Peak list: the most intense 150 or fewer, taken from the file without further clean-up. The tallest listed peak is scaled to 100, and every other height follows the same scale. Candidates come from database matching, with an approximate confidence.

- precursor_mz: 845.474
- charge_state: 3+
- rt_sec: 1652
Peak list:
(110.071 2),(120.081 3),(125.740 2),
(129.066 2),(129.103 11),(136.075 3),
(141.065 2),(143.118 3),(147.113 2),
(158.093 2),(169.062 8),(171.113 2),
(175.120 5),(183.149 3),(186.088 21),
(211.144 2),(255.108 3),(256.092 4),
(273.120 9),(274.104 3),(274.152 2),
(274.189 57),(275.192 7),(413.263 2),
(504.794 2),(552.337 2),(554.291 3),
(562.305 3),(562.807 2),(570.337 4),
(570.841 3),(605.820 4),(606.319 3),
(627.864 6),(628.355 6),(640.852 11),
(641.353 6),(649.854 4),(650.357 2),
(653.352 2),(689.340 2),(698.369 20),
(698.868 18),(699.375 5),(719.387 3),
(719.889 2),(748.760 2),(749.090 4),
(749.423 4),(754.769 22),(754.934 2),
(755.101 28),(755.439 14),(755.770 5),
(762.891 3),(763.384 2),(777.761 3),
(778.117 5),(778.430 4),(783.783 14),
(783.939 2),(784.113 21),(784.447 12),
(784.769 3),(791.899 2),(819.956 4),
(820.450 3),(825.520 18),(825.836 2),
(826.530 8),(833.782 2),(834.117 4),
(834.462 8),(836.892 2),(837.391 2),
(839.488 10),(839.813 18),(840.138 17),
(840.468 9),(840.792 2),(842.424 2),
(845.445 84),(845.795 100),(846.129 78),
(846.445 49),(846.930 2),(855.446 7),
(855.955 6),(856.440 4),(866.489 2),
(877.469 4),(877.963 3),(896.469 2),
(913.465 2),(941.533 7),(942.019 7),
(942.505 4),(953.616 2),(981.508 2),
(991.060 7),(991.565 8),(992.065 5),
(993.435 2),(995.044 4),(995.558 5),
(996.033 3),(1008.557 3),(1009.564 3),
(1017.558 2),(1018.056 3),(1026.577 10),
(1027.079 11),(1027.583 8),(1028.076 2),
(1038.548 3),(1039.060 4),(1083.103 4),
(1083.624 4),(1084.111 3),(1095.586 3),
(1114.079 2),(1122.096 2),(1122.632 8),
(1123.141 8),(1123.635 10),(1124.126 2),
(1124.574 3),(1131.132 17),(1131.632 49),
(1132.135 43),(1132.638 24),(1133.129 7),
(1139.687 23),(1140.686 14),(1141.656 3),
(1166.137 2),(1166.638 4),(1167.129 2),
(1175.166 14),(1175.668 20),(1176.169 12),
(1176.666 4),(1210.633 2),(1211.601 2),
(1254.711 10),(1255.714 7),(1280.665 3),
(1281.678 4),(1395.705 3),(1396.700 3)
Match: GQSPLAVKDRLDN[+0.9840]GEKPLLLDVR
Chance of being right: 99%
Molecular formula: C110H188N32O36
Calculated monoisotopic mass: 2533.3864 Da
From protein: Pyridine nucleotide-disulfide oxidoreductase (C3Y92_12115, A0A4P6HL50)
Interpreted peaks: int AV-CO at 143.118; a(2) at 158.093; b(2)-NH3 at 169.062; int AV at 171.113; y(1) at 175.120; int PL-CO at 183.149; b(2) at 186.088; int PL at 211.144; b(3)-H2O at 255.108; b(3)-NH3 at 256.092; b(3) at 273.120; y(2) at 274.189; y(2) isotope at 275.192; y(7)++ at 413.263; int PLLLD at 552.337; b(6) at 554.291; y(10)++ at 570.337; y(10)++ isotope at 570.841; y(11)++ at 627.864; b(12)++ at 640.852; b(12)++ isotope at 641.353; b(7) at 653.352; b(13)++ at 698.369; b(13)++ isotope at 698.868; b(13)++ 2nd isotope at 699.375; y(20)+++ at 754.769; y(20)+++ isotope at 755.101; y(20)+++ 2nd isotope at 755.439; y(20)+++ 3rd isotope at 755.770; y(21)+++ at 783.783; y(21)+++ isotope at 784.113; y(21)+++ 2nd isotope at 784.447; y(14)++ at 819.956; y(14)++ isotope at 820.450; y(7) at 825.520; y(7) isotope at 826.530; b(16)++ at 855.446; b(16)++ isotope at 855.955; y(15)++ at 877.469; y(15)++ isotope at 877.963; b(9) at 896.469; y(16)++ at 941.533; y(8) at 953.616; y(17)++ at 991.060; y(17)++ isotope at 991.565; y(17)++ 2nd isotope at 992.065; b(19)-NH3++ at 1008.557; y(18)-H2O++ at 1017.558; y(18)-NH3++ at 1018.056; y(18)++ at 1026.577; y(18)++ isotope at 1027.079; y(18)++ 2nd isotope at 1027.583; y(18)++ 3rd isotope at 1028.076; y(19)++ at 1083.103; b(21)-H2O++ at 1122.096; y(10)-NH3 at 1122.632; y(10)-NH3 isotope at 1123.635; b(21)++ at 1131.132; y(20)++ at 1131.632; y(20)++ isotope at 1132.135; y(20)++ 2nd isotope at 1132.638; y(10) at 1139.687; y(10) isotope at 1140.686; y(21)-H2O++ at 1166.137; y(21)-NH3++ at 1166.638; y(21)++ at 1175.166; y(21)++ isotope at 1175.668; y(21)++ 2nd isotope at 1176.169; y(21)++ 3rd isotope at 1176.666; y(11) at 1254.711; y(11) isotope at 1255.714; b(13) at 1395.705; b(13) isotope at 1396.700

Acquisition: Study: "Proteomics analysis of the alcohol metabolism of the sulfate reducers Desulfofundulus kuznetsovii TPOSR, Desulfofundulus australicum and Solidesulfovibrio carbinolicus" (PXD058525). Experimental condition: material: cells; genotype: wild type; treatment: electron donor: methanol; dose: 20 mM; medium: sulfate basal medium with cobalt and vitamin B12; time: mid-exponential phase. Peptides were produced with trypsin as the protease. Fragmentation was carried out by HCD, with Orbitrap Exploris 480 as the instrument.